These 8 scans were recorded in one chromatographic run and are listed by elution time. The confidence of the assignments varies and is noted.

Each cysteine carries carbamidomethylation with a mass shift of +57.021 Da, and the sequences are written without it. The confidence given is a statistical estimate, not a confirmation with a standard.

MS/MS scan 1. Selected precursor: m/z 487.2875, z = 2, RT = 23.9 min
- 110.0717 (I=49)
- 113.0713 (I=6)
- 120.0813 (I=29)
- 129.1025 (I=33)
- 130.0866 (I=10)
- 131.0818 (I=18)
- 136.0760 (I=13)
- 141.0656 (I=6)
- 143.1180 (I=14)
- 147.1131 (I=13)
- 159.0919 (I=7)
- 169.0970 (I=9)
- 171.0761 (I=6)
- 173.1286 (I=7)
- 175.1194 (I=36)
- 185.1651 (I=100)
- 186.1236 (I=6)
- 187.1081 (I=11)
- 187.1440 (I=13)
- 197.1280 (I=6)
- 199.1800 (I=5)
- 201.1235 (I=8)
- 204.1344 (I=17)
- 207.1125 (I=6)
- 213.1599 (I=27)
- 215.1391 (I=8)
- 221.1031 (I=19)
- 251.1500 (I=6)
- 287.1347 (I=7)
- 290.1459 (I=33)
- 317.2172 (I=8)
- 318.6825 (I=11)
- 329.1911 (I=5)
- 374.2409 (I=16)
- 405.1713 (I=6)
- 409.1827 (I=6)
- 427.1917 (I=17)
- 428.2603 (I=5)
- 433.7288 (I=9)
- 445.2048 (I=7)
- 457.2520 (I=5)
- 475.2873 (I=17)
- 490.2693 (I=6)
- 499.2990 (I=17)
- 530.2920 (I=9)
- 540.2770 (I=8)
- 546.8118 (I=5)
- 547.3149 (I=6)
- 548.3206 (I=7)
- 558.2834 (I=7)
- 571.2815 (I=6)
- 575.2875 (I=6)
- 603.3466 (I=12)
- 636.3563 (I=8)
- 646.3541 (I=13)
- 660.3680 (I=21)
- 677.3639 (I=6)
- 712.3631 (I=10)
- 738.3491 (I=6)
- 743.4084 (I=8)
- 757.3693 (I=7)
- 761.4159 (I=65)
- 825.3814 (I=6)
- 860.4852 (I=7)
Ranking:
* IVTGGATGIGK 99%
Labelled peaks: a2 185.1651; y9 761.4159; y1-H2O 129.1025; b2 213.1599; y8 660.3680; y2 204.1344; y5 475.2873; y4 374.2409; y1 147.1131; y7 603.3466; y2-NH3 187.1081; y1-NH3 130.0866; y3 317.2172; y9-H2O 743.4084; y10 860.4852; internal TGGA 287.1347; y2-H2O 186.1236

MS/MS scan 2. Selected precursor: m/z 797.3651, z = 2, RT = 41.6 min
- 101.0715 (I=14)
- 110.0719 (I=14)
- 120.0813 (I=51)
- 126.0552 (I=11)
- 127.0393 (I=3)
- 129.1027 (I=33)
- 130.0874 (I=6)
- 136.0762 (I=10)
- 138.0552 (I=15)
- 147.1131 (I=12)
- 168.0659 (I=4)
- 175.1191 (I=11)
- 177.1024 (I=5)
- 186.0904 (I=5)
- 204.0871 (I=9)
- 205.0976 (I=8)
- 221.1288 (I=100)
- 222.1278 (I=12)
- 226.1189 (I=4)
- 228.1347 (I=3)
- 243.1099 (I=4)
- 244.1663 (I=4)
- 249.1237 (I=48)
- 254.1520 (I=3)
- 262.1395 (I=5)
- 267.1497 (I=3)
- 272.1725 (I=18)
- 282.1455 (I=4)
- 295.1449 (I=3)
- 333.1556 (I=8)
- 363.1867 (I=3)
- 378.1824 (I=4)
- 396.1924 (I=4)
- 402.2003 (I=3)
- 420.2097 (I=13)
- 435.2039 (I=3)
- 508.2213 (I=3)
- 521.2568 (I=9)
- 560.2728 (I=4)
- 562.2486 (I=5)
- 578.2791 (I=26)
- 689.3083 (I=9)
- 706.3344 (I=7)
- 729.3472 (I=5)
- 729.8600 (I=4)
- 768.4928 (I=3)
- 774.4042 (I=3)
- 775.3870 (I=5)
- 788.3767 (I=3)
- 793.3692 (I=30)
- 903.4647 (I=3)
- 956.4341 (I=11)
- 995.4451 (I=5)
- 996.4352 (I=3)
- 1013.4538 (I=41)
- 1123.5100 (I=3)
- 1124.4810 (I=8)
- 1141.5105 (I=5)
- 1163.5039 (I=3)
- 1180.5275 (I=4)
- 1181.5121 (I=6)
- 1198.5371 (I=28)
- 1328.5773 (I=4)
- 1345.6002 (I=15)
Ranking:
* TFFGQGYSQGTGTDK 99%
Labelled peaks: a2 221.1288; F immonium 120.0813; b2 249.1237; y10 1013.4538; y1-H2O 129.1027; y8 793.3692; y12 1198.5371; y6 578.2791; y13 1345.6002; Q immonium 101.0715; y4 420.2097; y1 147.1131; y9 956.4341; Y immonium 136.0762; y5 521.2568; y7-NH3 689.3083; internal FGQ 333.1556; internal FG 205.0976; y11-NH3 1124.4810; y7 706.3344; y12-NH3 1181.5121; y1-NH3 130.0874; y2 262.1395; internal FG-CO 177.1024; y11 1141.5105; y10-H2O 995.4451; y6-H2O 560.2728; internal GQG 243.1099; y12-H2O 1180.5275; y13-NH3 1328.5773; b3 396.1924; b3-H2O 378.1824; y10-NH3 996.4352; internal FF-CO 267.1497; y3 363.1867; b4-H2O 435.2039; y11-H2O 1123.5100; y4-H2O 402.2003; internal FF 295.1449

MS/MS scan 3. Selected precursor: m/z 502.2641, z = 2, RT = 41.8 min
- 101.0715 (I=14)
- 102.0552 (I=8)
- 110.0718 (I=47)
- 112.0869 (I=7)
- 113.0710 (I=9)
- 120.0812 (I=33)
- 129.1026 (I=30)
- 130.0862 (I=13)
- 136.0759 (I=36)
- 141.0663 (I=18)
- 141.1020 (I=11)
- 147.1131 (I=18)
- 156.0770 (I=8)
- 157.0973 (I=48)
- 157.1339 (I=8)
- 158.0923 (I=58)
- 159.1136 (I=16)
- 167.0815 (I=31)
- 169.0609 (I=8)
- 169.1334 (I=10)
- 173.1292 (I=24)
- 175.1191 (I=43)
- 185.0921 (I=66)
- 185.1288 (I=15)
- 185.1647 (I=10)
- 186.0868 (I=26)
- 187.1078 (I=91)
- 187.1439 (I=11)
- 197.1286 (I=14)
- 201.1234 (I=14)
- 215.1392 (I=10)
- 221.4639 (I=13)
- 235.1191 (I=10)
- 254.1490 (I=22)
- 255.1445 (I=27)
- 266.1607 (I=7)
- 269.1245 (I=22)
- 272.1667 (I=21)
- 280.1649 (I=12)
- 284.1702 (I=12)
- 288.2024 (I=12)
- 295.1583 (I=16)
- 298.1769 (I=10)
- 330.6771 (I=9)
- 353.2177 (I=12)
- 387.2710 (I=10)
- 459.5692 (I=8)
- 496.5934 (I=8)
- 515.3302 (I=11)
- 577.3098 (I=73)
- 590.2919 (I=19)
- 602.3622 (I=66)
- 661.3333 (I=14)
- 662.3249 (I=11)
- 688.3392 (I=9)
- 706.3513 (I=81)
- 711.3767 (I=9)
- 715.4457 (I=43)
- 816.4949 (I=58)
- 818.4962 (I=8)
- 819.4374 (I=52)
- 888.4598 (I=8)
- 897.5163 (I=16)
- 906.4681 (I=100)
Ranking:
* PSIEGFTPR 99%
Labelled peaks: y8 906.4681; y6 706.3513; y5 577.3098; b2 185.0921; y1-NH3 158.0923; y7 819.4374; a2 157.0973; y1 175.1191; F immonium 120.0812; b2-H2O 167.0815; y2-NH3 255.1445; internal SI-CO 173.1292; internal SI 201.1234; b3-H2O 280.1649; b3 298.1769; y6-H2O 688.3392; y8-H2O 888.4598; E immonium 102.0552; R-NH3 immonium 112.0869
Further peaks fit a co-eluting peptide: NATLSQVLR, 2+, precursor 501.29. Ions: b2 186.0868; y2 288.2024; y3 387.2710; y4 515.3302; y5 602.3622; y6 715.4457; y7 816.4949

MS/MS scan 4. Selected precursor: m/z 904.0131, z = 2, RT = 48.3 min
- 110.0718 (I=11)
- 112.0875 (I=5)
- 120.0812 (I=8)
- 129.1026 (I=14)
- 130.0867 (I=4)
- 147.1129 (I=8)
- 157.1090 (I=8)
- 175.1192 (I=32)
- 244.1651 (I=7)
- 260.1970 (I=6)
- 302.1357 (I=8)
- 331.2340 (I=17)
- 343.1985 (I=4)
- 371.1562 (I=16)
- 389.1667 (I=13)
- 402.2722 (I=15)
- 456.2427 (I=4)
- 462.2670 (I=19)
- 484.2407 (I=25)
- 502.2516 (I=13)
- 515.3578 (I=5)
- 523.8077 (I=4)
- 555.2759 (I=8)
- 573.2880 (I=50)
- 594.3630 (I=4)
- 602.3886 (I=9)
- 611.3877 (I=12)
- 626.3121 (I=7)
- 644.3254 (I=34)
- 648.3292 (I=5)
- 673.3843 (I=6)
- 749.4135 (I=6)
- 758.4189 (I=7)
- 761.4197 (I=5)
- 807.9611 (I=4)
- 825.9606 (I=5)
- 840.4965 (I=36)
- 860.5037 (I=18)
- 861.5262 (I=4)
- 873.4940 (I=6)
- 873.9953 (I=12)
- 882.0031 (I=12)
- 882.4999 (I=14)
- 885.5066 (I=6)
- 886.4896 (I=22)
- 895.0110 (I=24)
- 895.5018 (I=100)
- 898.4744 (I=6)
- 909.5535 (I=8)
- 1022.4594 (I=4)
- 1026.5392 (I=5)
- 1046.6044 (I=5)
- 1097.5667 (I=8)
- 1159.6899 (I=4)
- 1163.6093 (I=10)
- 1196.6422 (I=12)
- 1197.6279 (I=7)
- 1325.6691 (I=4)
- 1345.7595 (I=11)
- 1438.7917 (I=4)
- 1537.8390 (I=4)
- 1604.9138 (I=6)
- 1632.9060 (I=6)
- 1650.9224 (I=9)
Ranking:
* RLVLEVAQHLGESTVR 99%
Labelled peaks: p-NH3++ 895.5018; y1 175.1192; p-H2O++ 895.0110; y4 462.2670; b5 611.3877; y11 1196.6422; b12 1345.7595; H immonium 110.0718; y15 1650.9224; y1-H2O 157.1090; b8 909.5535; y10 1097.5667; b14-H2O++ 758.4189; b15 1632.9060; y8 898.4744; b12++ 673.3843; a15 1604.9138; b9 1046.6044; y6 648.3292; R-NH3 immonium 112.0875; y9 1026.5392; y7 761.4197; y15++ 825.9606; b9++ 523.8077; y14 1537.8390; b10 1159.6899; b5-NH3 594.3630; b15-H2O++ 807.9611; y12 1325.6691

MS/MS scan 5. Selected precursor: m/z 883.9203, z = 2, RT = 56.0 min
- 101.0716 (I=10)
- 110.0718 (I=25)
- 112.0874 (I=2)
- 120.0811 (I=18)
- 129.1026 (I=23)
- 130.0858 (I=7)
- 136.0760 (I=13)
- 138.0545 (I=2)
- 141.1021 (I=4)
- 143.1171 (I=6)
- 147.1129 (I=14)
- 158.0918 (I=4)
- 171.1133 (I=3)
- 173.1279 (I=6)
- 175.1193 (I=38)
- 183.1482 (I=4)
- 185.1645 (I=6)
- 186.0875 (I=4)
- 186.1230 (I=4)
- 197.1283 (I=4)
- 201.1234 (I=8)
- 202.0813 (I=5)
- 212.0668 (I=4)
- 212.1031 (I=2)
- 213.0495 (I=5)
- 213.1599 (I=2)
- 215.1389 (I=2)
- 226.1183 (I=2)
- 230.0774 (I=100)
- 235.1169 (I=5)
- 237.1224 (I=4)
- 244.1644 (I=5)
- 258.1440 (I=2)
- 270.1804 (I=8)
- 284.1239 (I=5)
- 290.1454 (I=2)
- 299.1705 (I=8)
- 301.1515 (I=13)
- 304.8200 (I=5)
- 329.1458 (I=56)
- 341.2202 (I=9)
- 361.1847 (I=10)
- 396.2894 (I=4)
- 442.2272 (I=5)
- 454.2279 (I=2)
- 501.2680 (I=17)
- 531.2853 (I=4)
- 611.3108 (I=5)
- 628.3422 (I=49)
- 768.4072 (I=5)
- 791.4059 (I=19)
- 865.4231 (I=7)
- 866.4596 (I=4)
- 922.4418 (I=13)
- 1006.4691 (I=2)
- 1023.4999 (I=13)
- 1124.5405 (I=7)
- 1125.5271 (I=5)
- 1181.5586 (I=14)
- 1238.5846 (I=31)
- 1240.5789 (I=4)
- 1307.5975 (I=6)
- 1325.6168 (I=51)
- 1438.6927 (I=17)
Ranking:
* N[Deamidated]NVLSGGTTMYPGIADR 55%
* NN[Deamidated]VLSGGTTMYPGIADR 45%
Labelled peaks (top candidate): b2 230.0774; b3 329.1458; y13 1325.6168; y6 628.3422; y1 175.1193; y12 1238.5846; y7 791.4059; y14 1438.6927; y11 1181.5586; a3 301.1515; Y immonium 136.0760; y9 1023.4999; y8 922.4418; y3 361.1847; internal LS 201.1234; y10 1124.5405; internal LS-CO 173.1279; internal GI-CO 143.1171; y13-H2O 1307.5975; internal VL-CO 185.1645; y6-NH3 611.3108; a2 202.0813; b4 442.2272; b2-NH3 213.0495; y1-NH3 158.0918; y5 531.2853; b2-H2O 212.0668; internal GI 171.1133; y2 290.1454; internal VL 213.1599; R-NH3 immonium 112.0874; internal LSG 258.1440; y9-NH3 1006.4691; internal PGIAD 454.2279

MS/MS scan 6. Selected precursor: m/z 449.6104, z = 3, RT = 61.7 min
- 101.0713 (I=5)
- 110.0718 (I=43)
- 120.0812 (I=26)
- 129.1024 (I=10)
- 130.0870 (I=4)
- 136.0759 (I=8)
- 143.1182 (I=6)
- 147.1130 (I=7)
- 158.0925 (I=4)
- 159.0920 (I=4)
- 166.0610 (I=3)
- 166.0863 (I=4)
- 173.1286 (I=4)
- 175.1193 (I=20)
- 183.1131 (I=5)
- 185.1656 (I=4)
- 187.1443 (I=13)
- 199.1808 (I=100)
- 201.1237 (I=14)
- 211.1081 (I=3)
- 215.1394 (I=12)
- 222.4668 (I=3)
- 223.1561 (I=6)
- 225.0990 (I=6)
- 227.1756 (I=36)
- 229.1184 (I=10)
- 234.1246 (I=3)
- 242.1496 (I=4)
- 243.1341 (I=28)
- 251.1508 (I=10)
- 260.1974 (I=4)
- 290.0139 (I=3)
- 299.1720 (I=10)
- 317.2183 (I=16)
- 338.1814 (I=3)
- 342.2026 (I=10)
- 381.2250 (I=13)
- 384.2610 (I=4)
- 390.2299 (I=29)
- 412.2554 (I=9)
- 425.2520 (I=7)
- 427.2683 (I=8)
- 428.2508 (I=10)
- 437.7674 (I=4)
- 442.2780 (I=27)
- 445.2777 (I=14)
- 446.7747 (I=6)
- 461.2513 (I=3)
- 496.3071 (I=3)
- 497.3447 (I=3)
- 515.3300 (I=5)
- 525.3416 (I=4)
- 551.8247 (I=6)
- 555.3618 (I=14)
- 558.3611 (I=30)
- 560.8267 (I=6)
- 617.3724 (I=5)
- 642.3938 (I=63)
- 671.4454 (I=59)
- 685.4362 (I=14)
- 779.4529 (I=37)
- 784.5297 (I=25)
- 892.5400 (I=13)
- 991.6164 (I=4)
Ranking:
* ILEVLHSLPAVR 99%
Labelled peaks: a2 199.1808; y6 642.3938; H immonium 110.0718; y7 779.4529; b2 227.1756; y7++ 390.2299; internal LE 243.1341; y4 442.2780; y1 175.1193; y5 555.3618; internal SL 201.1237; y8 892.5400; y7-H2O++ 381.2250; internal LE-CO 215.1394; internal LH 251.1508; internal LEV 342.2026; internal EV 229.1184; y4-NH3 425.2520; y10++ 560.8267; y8++ 446.7747; y10-H2O++ 551.8247; internal HS 225.0990; internal LH-CO 223.1561; internal SL-H2O 183.1131; y11++ 617.3724; y8-H2O++ 437.7674; internal SL-CO 173.1286; y1-NH3 158.0925; internal LHS 338.1814; internal EV-H2O 211.1081; y9++ 496.3071

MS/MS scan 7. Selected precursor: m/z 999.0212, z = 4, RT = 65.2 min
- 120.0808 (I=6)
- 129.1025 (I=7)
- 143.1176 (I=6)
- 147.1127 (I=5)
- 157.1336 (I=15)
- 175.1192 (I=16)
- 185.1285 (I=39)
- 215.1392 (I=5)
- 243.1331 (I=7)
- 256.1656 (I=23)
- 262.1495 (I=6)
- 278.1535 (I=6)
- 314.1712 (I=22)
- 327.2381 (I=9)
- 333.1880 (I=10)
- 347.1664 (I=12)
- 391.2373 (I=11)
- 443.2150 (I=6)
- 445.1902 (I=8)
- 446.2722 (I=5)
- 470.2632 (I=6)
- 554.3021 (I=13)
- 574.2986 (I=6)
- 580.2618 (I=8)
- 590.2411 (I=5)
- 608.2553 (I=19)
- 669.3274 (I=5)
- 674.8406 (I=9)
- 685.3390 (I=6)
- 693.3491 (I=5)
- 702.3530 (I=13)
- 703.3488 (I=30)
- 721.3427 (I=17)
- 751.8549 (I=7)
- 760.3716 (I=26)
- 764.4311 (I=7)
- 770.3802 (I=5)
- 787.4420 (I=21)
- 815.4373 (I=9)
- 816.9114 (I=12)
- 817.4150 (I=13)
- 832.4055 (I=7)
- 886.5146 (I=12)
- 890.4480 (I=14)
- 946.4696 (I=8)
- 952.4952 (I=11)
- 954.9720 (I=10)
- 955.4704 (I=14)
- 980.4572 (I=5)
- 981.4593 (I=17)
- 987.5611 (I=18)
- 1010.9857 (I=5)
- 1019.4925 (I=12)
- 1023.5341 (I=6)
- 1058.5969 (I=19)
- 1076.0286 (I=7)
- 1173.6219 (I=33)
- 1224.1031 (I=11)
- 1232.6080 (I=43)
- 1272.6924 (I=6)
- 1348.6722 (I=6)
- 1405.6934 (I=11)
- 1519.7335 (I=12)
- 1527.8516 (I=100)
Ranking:
* [Acetyl]-ETELIFALAKTNRLAELEEFINGPNNAHIQQVGDR 90%
Labelled peaks: y22++ 1232.6080; y13++ 703.3488; y14++ 760.3716; internal ALA 256.1656; internal LAE 314.1712; y1 175.1192; y16++ 890.4480; y17++ M+1 955.4704; y15++ M+1 817.4150; y6 702.3530; y18++ 1019.4925; y3 347.1664; y15++ 816.9114; y14 1519.7335; y22-NH3++ 1224.1031; y8 952.4952; y13 1405.6934; y17++ 954.9720; y7 815.4373; y12++ 674.8406; y14-NH3++ 751.8549; y19++ 1076.0286; y9 1023.5341; y12 1348.6722; F immonium 120.0808; y5 574.2986; internal AELE 443.2150; y18-NH3++ 1010.9857

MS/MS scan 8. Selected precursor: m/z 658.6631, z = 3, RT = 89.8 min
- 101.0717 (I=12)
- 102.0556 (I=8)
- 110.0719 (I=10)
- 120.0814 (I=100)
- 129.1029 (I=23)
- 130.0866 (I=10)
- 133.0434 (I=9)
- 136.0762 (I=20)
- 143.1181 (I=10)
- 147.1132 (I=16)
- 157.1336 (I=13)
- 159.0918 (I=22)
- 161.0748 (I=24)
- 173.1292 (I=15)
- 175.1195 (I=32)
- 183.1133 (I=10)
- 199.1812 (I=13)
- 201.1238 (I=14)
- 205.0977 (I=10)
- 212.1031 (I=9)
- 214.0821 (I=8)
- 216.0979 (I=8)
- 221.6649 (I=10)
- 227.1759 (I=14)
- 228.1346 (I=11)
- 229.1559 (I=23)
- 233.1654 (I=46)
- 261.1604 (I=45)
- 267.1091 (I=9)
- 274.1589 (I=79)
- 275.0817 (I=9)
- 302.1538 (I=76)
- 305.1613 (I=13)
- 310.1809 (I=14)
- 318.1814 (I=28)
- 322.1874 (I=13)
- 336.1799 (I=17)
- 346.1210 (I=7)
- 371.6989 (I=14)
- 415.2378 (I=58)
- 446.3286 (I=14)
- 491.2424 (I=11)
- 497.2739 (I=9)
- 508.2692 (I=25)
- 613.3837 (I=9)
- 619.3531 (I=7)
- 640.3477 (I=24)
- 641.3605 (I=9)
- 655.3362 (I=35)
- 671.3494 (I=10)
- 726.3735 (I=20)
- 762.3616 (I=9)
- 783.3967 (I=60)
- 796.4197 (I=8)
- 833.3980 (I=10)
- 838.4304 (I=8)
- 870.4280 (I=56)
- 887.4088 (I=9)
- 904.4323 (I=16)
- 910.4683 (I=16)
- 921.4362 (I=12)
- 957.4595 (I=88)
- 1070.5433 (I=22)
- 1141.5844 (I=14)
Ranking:
* LFVQNCAALSSGAFWFR 99%
Labelled peaks: F immonium 120.0814; y8 957.4595; y6 783.3967; y7 870.4280; a2 233.1654; b2 261.1604; y4 655.3362; y1 175.1195; y3 508.2692; y9 1070.5433; W immonium 159.0918; y5 726.3735; b8 904.4323; internal LS-CO 173.1292; internal LS 201.1238; y10 1141.5844; y2 322.1874; y2-NH3 305.1613; Q immonium 101.0717; internal VQ 228.1346; y3-NH3 491.2424; b7 833.3980; internal LS-H2O 183.1133; b8-NH3 887.4088; b6 762.3616; internal NC 275.0817; C(cam) immonium 133.0434; internal SGA 216.0979; internal NCA 346.1210

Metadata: The sample was obtained from Homo sapiens. Triton X-100/TBS protein extraction, ProteoMiner low-abundance protein enrichment, tryptic digestion, peptide fractionation; LC-MS/MS on Q Exactive HF with PRM verification. The sample: material: liver tissue; method: LC-MS/MS, Q Exactive HF. The peptide ions were fragmented by HCD.